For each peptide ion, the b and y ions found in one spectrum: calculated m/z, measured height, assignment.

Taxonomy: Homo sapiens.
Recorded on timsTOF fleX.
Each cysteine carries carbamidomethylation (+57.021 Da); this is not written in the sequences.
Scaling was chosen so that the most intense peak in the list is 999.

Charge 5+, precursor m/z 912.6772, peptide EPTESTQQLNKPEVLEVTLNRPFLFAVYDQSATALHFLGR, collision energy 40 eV
(315.1795 640) y5++
(457.1929 288) b4
(457.7640 729) y8++
(492.2929 311) y4
(493.2825 999) y9++
(544.2249 341) b5
(600.8278 153) y11++
(629.3518 511) y5
(739.8730 217) y13++
(741.8572 494) b13++
(742.4359 505) y6
(773.3312 182) b7
(789.4072 799) y14++
(813.4730 270) y7
(824.9257 400) y15++
(898.4600 458) y16++
(901.3898 247) b8
(912.4547 323) b16++
(914.5207 893) y8
(985.5578 658) y9
(1012.5128 335) b18++
(1072.5898 535) y10
(1200.6484 65) y11
(1315.6753 347) y12
(1319.2004 247) y23++
(1382.7295 141) b24++

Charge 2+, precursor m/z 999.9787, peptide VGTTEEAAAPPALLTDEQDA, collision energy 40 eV
(333.1405 375) y3
(462.1831 255) y4
(577.2100 445) y5
(678.2577 310) y6
(688.3148 755) b7
(759.3519 407) b8
(791.3417 228) y7
(830.3890 771) b9
(904.4258 293) y8
(927.4418 402) b10
(975.4630 570) y9
(1095.5317 402) b12
(1169.5685 999) y11
(1208.6157 353) b13
(1321.6998 76) b14
(1422.7474 380) b15

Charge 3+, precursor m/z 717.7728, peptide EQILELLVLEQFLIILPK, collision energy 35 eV
(244.1656 999) y2
(357.2496 119) y3
(470.3337 386) y4
(713.4576 415) y12++
(726.4033 603) b6
(839.4873 514) b7
(947.6050 257) y16++

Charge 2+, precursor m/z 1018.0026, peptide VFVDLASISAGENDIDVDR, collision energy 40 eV
(504.2412 380) y4
(574.3235 262) b5
(617.3253 238) y5
(645.3607 422) b6
(732.3522 256) y6
(732.3926 345) b7
(845.4767 387) b8
(846.3952 333) y7
(932.5088 886) b9
(975.4378 428) y8
(1003.5459 351) b10
(1032.4592 547) y9
(1103.4963 220) y10
(1189.6100 190) b12
(1190.5284 999) y11
(1303.6124 143) y12
(1390.6445 274) y13
(1461.6816 339) y14
(1574.7656 351) y15

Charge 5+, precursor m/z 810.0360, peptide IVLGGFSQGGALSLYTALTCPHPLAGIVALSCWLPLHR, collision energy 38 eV
(383.2653 508) b4
(411.2427 814) y6++
(522.3147 725) y4
(587.3552 556) b6
(591.3160 854) y9++
(626.8346 524) y10++
(635.3987 999) y5
(674.3872 628) b7
(732.9108 886) y12++
(761.4216 379) y13++
(802.4457 999) b8
(821.4781 749) y6
(859.4672 234) b9
(916.4887 854) b10
(981.5087 669) y7
(987.5258 483) b11
(1019.0644 459) y18++
(1068.5408 97) y8
(1099.0797 644) y19++
(1100.6099 97) b12
(1149.6035 451) y20++
(1181.6248 532) y9
(1187.6418 403) b13
(1241.6642 226) y22++
(1252.6619 491) y10
(1292.1880 733) y23++
(1300.7260 250) b14
(1351.7303 258) y11
(1463.7893 491) b15

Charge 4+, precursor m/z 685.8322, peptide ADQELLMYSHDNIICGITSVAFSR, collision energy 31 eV
(444.1725 805) b4
(480.2565 341) y4
(549.2740 452) y10++
(557.2566 376) b5
(579.3250 288) y5
(666.3569 529) y6
(670.3406 452) b6
(765.8483 999) b13++
(767.4046 640) y7
(937.5101 182) y9